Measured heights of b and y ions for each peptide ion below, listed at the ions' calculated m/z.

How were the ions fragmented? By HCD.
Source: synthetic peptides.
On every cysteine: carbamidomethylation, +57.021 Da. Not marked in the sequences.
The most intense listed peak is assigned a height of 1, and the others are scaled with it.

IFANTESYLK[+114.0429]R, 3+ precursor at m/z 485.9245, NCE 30
175.119 = 0.16 y1
261.160 = 0.22 b2
265.674 = 0.04 y3²⁺
332.197 = 0.03 b3
347.206 = 0.07 y4²⁺
390.722 = 0.03 y5²⁺
417.257 = 0.35 y2
446.240 = 0.06 b4
505.767 = 0.07 y7²⁺
530.341 = 0.50 y3
547.287 = 0.06 b5
562.788 = 0.06 y8²⁺
598.307 = 0.09 y9²⁺
671.841 = 0.10 y10²⁺
676.330 = 0.02 b6
693.404 = 0.37 y4
780.436 = 1.00 y5
909.479 = 0.30 y6
1010.527 = 0.21 y7
1124.569 = 0.07 y8

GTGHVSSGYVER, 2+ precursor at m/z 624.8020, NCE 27
175.119 = 0.08 y1
304.162 = 0.03 y2
353.157 = 0.32 b4
403.230 = 0.03 y3
452.225 = 0.48 b5
517.257 = 0.30 y9²⁺
539.257 = 0.08 b6
545.767 = 0.31 y10²⁺
566.293 = 0.02 y4
596.291 = 0.06 y11²⁺
623.315 = 0.10 y5
626.289 = 0.05 b7
710.347 = 0.18 y6
797.379 = 1.00 y7
846.374 = 0.03 b9
896.447 = 0.54 y8
945.442 = 0.02 b10
1033.506 = 0.02 y9
1074.485 = 0.04 b11
1090.528 = 0.03 y10

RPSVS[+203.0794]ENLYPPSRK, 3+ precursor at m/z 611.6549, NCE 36
147.113 = 0.01 y1
254.161 = 0.02 b2
292.679 = 0.21 y5²⁺
341.193 = 0.01 b3
374.211 = 0.01 y6²⁺
487.299 = 0.22 y4
543.775 = 0.02 b8²⁺
584.352 = 1.00 y5
730.373 = 0.02 b5
747.415 = 0.15 y6
859.416 = 0.06 b6
973.458 = 0.38 b7
1086.543 = 0.26 b8
1249.606 = 0.05 b9